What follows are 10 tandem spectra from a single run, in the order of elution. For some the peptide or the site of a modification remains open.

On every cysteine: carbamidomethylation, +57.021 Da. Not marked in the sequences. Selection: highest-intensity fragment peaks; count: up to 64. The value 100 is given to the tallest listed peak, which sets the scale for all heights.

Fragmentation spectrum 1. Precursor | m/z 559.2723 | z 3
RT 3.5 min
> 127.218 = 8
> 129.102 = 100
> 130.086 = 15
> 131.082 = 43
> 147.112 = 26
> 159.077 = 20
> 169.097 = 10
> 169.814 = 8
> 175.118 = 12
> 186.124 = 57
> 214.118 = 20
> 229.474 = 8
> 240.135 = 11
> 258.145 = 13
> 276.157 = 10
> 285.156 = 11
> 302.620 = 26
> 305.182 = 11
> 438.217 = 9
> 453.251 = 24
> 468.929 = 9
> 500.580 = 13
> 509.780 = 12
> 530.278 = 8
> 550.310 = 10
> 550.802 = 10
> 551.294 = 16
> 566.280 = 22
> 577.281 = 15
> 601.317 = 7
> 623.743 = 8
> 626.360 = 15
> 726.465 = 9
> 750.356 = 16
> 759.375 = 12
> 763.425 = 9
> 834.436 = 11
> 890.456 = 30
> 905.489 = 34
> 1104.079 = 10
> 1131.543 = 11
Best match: SAEEKPAEEKATEEK
Assignment confidence: 90%
PTMs: none
Calculated mass: 1674.7948 Da
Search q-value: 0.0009
Residues the ladder does not order: S1-A2, E3-K5, P6-E8, E9-K10, A11-E13
Peaks accounted for:
> 127.218 = 8 (?)
> 129.102 = 100 (y1-H2O)
> 130.086 = 15 (y1-NH3)
> 131.082 = 43 (a2)
> 147.112 = 26 (y1)
> 159.077 = 20 (b2)
> 169.097 = 10 (?)
> 169.814 = 8 (?)
> 175.118 = 12 (?)
> 186.124 = 57 (?)
> 214.118 = 20 (?)
> 229.474 = 8 (?)
> 240.135 = 11 (?)
> 258.145 = 13 (y2-H2O)
> 276.157 = 10 (y2)
> 285.156 = 11 (?)
> 302.620 = 26 (?)
> 305.182 = 11 (?)
> 438.217 = 9 (?)
> 453.251 = 24 (?)
> 468.929 = 9 (?)
> 500.580 = 13 (?)
> 509.780 = 12 (?)
> 530.278 = 8 (?)
> 550.310 = 10 (?)
> 550.802 = 10 (?)
> 551.294 = 16 (?)
> 566.280 = 22 (y10++)
> 577.281 = 15 (y5)
> 601.317 = 7 (?)
> 623.743 = 8 (?)
> 626.360 = 15 (?)
> 726.465 = 9 (?)
> 750.356 = 16 (y13-H2O++)
> 759.375 = 12 (y13++)
> 763.425 = 9 (?)
> 834.436 = 11 (y7)
> 890.456 = 30 (?)
> 905.489 = 34 (?)
> 1104.079 = 10 (?)
> 1131.543 = 11 (y10)
Further peaks fit a co-eluting peptide: NVAAHHAISAK (2+, m/z 559.81): 214.118 b2 | 285.156 b3 | 305.182 y3 | 626.360 y6 | 763.425 y7

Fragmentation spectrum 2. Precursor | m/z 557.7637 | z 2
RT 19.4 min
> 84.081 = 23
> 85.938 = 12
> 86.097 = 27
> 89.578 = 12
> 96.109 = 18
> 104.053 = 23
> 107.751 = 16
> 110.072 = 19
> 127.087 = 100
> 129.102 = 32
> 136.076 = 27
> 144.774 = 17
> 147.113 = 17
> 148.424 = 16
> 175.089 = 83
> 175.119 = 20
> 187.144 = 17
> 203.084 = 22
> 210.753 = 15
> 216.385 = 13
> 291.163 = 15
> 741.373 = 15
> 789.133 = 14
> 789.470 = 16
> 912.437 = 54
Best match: AMGNSSYLGSK
Assignment confidence: 90%
PTMs: none
Calculated mass: 1113.5125 Da
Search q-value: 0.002
Residues the ladder does not order: A1-M2, G3-N4, S5-L8, G9-S10
Peaks accounted for:
> 84.081 = 23 (imm. K-NH3)
> 85.938 = 12 (?)
> 86.097 = 27 (imm. L/I)
> 89.578 = 12 (?)
> 96.109 = 18 (?)
> 104.053 = 23 (imm. M)
> 107.751 = 16 (?)
> 110.072 = 19 (?)
> 127.087 = 100 (?)
> 129.102 = 32 (y1-H2O)
> 136.076 = 27 (imm. Y)
> 144.774 = 17 (?)
> 147.113 = 17 (y1)
> 148.424 = 16 (?)
> 175.089 = 83 (a2)
> 175.119 = 20 (?)
> 187.144 = 17 (?)
> 203.084 = 22 (b2)
> 210.753 = 15 (?)
> 216.385 = 13 (?)
> 291.163 = 15 (y3)
> 741.373 = 15 (y7)
> 789.133 = 14 (?)
> 789.470 = 16 (?)
> 912.437 = 54 (y9)

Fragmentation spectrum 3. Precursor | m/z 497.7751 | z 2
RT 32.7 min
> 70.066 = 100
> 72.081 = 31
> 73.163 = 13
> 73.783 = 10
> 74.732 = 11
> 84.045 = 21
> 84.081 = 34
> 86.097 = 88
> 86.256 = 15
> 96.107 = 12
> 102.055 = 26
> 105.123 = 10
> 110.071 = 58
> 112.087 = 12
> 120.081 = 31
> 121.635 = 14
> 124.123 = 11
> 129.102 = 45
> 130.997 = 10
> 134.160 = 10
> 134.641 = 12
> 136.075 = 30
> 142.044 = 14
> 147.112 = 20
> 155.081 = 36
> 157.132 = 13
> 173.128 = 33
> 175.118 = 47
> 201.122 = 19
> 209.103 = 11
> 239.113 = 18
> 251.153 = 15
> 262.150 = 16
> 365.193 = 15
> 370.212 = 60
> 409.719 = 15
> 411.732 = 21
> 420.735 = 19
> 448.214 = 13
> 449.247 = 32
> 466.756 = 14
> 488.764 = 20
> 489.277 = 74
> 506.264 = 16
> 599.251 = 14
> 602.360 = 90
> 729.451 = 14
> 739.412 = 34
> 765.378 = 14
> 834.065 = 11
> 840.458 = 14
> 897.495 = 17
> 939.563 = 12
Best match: TGPHLDKAR
Assignment confidence: 45%
Also possible: TGHPLDKAR (confidence 30%)
The order of two neighbouring residues is in doubt.
Peaks accounted for (top candidate):
> 70.066 = 100 (imm. P)
> 72.081 = 31 (?)
> 73.163 = 13 (?)
> 73.783 = 10 (?)
> 74.732 = 11 (?)
> 84.045 = 21 (?)
> 84.081 = 34 (imm. K-NH3)
> 86.097 = 88 (imm. L/I)
> 86.256 = 15 (?)
> 96.107 = 12 (?)
> 102.055 = 26 (?)
> 105.123 = 10 (?)
> 110.071 = 58 (imm. H)
> 112.087 = 12 (imm. R-NH3)
> 120.081 = 31 (?)
> 121.635 = 14 (?)
> 124.123 = 11 (?)
> 129.102 = 45 (?)
> 130.997 = 10 (?)
> 134.160 = 10 (?)
> 134.641 = 12 (?)
> 136.075 = 30 (?)
> 142.044 = 14 (?)
> 147.112 = 20 (?)
> 155.081 = 36 (internal-GP)
> 157.132 = 13 (?)
> 173.128 = 33 (?)
> 175.118 = 47 (y1)
> 201.122 = 19 (?)
> 209.103 = 11 (?)
> 239.113 = 18 (?)
> 251.153 = 15 (?)
> 262.150 = 16 (?)
> 365.193 = 15 (?)
> 370.212 = 60 (y6++)
> 409.719 = 15 (?)
> 411.732 = 21 (?)
> 420.735 = 19 (?)
> 448.214 = 13 (?)
> 449.247 = 32 (?)
> 466.756 = 14 (?)
> 488.764 = 20 (precursor-H2O++)
> 489.277 = 74 (y4)
> 506.264 = 16 (b5)
> 599.251 = 14 (?)
> 602.360 = 90 (y5)
> 729.451 = 14 (?)
> 739.412 = 34 (y6)
> 765.378 = 14 (?)
> 834.065 = 11 (?)
> 840.458 = 14 (?)
> 897.495 = 17 (?)
> 939.563 = 12 (?)

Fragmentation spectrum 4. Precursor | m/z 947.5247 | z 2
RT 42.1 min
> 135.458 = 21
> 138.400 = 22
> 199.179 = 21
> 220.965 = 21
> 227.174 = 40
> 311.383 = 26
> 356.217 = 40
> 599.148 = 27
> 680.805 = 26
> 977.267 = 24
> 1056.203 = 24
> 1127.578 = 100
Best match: LLEIAQVPKEHVNEFK
Assignment confidence: 60%
Peaks accounted for:
> 135.458 = 21 (?)
> 138.400 = 22 (?)
> 199.179 = 21 (a2)
> 220.965 = 21 (?)
> 227.174 = 40 (b2)
> 311.383 = 26 (?)
> 356.217 = 40 (b3)
> 599.148 = 27 (?)
> 680.805 = 26 (?)
> 977.267 = 24 (?)
> 1056.203 = 24 (?)
> 1127.578 = 100 (y9)

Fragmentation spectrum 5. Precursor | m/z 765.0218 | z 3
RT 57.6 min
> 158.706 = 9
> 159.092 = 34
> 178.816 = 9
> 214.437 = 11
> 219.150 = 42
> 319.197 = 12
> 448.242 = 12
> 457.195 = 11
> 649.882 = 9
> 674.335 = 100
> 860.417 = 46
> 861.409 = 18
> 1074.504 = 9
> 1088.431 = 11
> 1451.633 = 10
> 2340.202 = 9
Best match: FVNM(ox)KDTFGYDVWPEETAK
Assignment confidence: 90%
PTMs: oxidation on M4
Calculated mass: 2292.0409 Da
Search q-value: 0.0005
Residues the ladder does not order: F1-Y10, D11-V12, P14-E15, T17-K19
Peaks accounted for:
> 158.706 = 9 (?)
> 159.092 = 34 (imm. W)
> 178.816 = 9 (?)
> 214.437 = 11 (?)
> 219.150 = 42 (a2)
> 319.197 = 12 (y3)
> 448.242 = 12 (y4)
> 457.195 = 11 (internal-PEET)
> 649.882 = 9 (?)
> 674.335 = 100 (y6)
> 860.417 = 46 (y7)
> 861.409 = 18 (?)
> 1074.504 = 9 (y9)
> 1088.431 = 11 (?)
> 1451.633 = 10 (?)
> 2340.202 = 9 (?)

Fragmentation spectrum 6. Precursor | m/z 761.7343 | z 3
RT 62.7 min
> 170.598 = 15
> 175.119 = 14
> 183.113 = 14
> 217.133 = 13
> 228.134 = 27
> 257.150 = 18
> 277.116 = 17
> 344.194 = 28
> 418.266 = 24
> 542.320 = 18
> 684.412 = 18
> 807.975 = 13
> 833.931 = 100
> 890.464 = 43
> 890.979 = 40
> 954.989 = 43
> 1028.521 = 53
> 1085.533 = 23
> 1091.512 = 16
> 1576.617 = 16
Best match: LNFELFGSYEKRDEGPILR
Assignment confidence: 90%
PTMs: none
Calculated mass: 2282.1695 Da
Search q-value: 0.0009
Residues the ladder does not order: F6-E10, K11-D13, E14-L18
Peaks accounted for:
> 170.598 = 15 (?)
> 175.119 = 14 (y1)
> 183.113 = 14 (?)
> 217.133 = 13 (?)
> 228.134 = 27 (b2)
> 257.150 = 18 (?)
> 277.116 = 17 (internal-FE)
> 344.194 = 28 (?)
> 418.266 = 24 (?)
> 542.320 = 18 (y9++)
> 684.412 = 18 (y6)
> 807.975 = 13 (?)
> 833.931 = 100 (y14++)
> 890.464 = 43 (y15++)
> 890.979 = 40 (?)
> 954.989 = 43 (y16++)
> 1028.521 = 53 (y17++)
> 1085.533 = 23 (y18++)
> 1091.512 = 16 (?)
> 1576.617 = 16 (?)

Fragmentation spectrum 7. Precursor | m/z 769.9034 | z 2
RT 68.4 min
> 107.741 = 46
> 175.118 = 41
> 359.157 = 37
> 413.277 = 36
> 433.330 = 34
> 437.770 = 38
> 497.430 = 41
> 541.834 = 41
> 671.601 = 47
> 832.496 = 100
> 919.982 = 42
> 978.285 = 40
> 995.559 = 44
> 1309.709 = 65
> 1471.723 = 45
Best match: TQEANYAFLLNVR
Assignment confidence: 90%
PTMs: none
Calculated mass: 1537.7889 Da
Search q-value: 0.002
Residues the ladder does not order: T1-Q2, A4-N5, A7-V12
Peaks accounted for:
> 107.741 = 46 (?)
> 175.118 = 41 (y1)
> 359.157 = 37 (b3)
> 413.277 = 36 (?)
> 433.330 = 34 (?)
> 437.770 = 38 (?)
> 497.430 = 41 (?)
> 541.834 = 41 (?)
> 671.601 = 47 (?)
> 832.496 = 100 (y7)
> 919.982 = 42 (?)
> 978.285 = 40 (?)
> 995.559 = 44 (y8)
> 1309.709 = 65 (y11)
> 1471.723 = 45 (?)

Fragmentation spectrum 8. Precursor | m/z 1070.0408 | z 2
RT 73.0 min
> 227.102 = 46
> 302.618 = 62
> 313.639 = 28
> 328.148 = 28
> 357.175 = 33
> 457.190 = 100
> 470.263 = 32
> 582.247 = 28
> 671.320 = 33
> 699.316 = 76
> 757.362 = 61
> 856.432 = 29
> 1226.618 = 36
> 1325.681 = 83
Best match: VADAIVGKDLEDVPTEELEP
Assignment confidence: 90%
PTMs: none
Calculated mass: 2138.0631 Da
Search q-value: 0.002
Residues the ladder does not order: V1-A4, V6-G7, K8-D12, P14-P20
Peaks accounted for:
> 227.102 = 46 (y2-H2O)
> 302.618 = 62 (?)
> 313.639 = 28 (?)
> 328.148 = 28 (internal-PTE)
> 357.175 = 33 (b4)
> 457.190 = 100 (internal-PTEE)
> 470.263 = 32 (b5)
> 582.247 = 28 (?)
> 671.320 = 33 (?)
> 699.316 = 76 (y6-H2O)
> 757.362 = 61 (y13++)
> 856.432 = 29 (?)
> 1226.618 = 36 (b12)
> 1325.681 = 83 (b13)

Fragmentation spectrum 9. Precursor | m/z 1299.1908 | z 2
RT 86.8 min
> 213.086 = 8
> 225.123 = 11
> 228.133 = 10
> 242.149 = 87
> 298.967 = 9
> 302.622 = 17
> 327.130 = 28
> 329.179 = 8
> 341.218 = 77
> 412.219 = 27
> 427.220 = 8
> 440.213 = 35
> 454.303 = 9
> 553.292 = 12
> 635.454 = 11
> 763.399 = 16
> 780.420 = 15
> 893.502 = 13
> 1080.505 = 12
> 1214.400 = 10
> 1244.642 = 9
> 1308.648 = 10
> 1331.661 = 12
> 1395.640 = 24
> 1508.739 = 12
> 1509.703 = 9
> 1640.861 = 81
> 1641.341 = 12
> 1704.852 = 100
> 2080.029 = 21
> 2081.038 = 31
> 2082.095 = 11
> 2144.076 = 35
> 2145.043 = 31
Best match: LQVLPDNIPVLSVEALTTM(ox)GWER
Assignment confidence: 90%
PTMs: oxidation on M19
Calculated mass: 2596.3571 Da
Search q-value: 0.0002
Residues the ladder does not order: L1-Q2, P5-N7, P9-V10, V13-E14, A15-R23
Peaks accounted for:
> 213.086 = 8 (internal-PD)
> 225.123 = 11 (b2-NH3)
> 228.133 = 10 (internal-QV)
> 242.149 = 87 (b2)
> 298.967 = 9 (?)
> 302.622 = 17 (?)
> 327.130 = 28 (internal-PDN)
> 329.179 = 8 (?)
> 341.218 = 77 (b3)
> 412.219 = 27 (?)
> 427.220 = 8 (?)
> 440.213 = 35 (internal-LPDN)
> 454.303 = 9 (b4)
> 553.292 = 12 (?)
> 635.454 = 11 (?)
> 763.399 = 16 (b7-NH3)
> 780.420 = 15 (b7)
> 893.502 = 13 (b8)
> 1080.505 = 12 (y9)
> 1214.400 = 10 (?)
> 1244.642 = 9 (?)
> 1308.648 = 10 (y11)
> 1331.661 = 12 (y12-CH4SO)
> 1395.640 = 24 (y12)
> 1508.739 = 12 (y13)
> 1509.703 = 9 (?)
> 1640.861 = 81 (y15-CH4SO)
> 1641.341 = 12 (?)
> 1704.852 = 100 (y15)
> 2080.029 = 21 (?)
> 2081.038 = 31 (?)
> 2082.095 = 11 (?)
> 2144.076 = 35 (y19)
> 2145.043 = 31 (?)

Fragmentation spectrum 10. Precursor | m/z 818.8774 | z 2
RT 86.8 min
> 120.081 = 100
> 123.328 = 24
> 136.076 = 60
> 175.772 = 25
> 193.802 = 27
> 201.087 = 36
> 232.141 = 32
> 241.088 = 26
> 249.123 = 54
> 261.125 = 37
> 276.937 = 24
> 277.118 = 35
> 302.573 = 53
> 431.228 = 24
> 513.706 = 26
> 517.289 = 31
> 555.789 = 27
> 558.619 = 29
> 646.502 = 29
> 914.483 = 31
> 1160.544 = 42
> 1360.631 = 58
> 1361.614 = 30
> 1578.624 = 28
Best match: FEAEMDNFFALFR
Assignment confidence: 90%
PTMs: none
Calculated mass: 1635.7392 Da
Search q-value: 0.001
Residues the ladder does not order: F1-E2, A3-E4, M5-D6, N7-R13
Peaks accounted for:
> 120.081 = 100 (imm. F)
> 123.328 = 24 (?)
> 136.076 = 60 (?)
> 175.772 = 25 (?)
> 193.802 = 27 (?)
> 201.087 = 36 (?)
> 232.141 = 32 (?)
> 241.088 = 26 (?)
> 249.123 = 54 (a2)
> 261.125 = 37 (?)
> 276.937 = 24 (?)
> 277.118 = 35 (b2)
> 302.573 = 53 (?)
> 431.228 = 24 (?)
> 513.706 = 26 (?)
> 517.289 = 31 (?)
> 555.789 = 27 (?)
> 558.619 = 29 (?)
> 646.502 = 29 (?)
> 914.483 = 31 (y7)
> 1160.544 = 42 (y9)
> 1360.631 = 58 (y11)
> 1361.614 = 30 (?)
> 1578.624 = 28 (?)

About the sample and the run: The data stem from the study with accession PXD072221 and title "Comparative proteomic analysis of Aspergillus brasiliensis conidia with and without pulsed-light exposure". The specimen is from Aspergillus brasiliensis CBS 101740. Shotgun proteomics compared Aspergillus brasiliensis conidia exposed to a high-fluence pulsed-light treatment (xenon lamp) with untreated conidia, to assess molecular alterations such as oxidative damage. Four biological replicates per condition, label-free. The sample: strain: CBS 101740; material: conidia; treatment: untreated control; dose: 0 J/cm2. Proteins were proteolysed with trypsin. MS used: Q Exactive HF.